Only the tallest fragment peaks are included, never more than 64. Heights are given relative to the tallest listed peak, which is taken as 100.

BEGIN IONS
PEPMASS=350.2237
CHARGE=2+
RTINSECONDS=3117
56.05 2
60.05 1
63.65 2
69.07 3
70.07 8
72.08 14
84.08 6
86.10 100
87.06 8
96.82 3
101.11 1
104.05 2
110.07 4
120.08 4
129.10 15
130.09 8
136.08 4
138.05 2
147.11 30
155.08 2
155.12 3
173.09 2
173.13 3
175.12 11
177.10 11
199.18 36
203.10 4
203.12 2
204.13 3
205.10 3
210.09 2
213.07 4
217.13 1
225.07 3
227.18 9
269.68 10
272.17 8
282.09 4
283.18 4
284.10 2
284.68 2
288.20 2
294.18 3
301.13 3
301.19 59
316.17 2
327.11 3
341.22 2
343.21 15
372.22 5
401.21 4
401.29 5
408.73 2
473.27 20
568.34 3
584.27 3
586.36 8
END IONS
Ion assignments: 147.11 (y1), 204.13 (y2), 301.19 (y3), 372.22 (y4), 473.27 (y5), 586.36 (y6), 227.18 (b2), 129.10 (y1-H2O), 130.09 (y1-NH3), 283.18 (y3-H2O), 568.34 (y6-H2O), 284.68 (y6-H2O^2), 199.18 (a2), 341.22 (parent-H2O^2), 155.08 (int PG), 173.09 (int TA), 70.07 (P immonium), 84.08 (K-NH3 immonium), 86.10 (L/I immonium), 101.11 (K immonium)
Match: ILTAPGK
How sure: moderate
Not ruled out: LITAPGK (very weak)
Precursor neutral mass: 698.433 Da

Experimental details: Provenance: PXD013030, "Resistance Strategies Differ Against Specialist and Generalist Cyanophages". Conditions of this sample: organism: Synechococcus; treatment: cyanophage infection. Digested with trypsin. MS instrument: Q Exactive | fragmentation: HCD.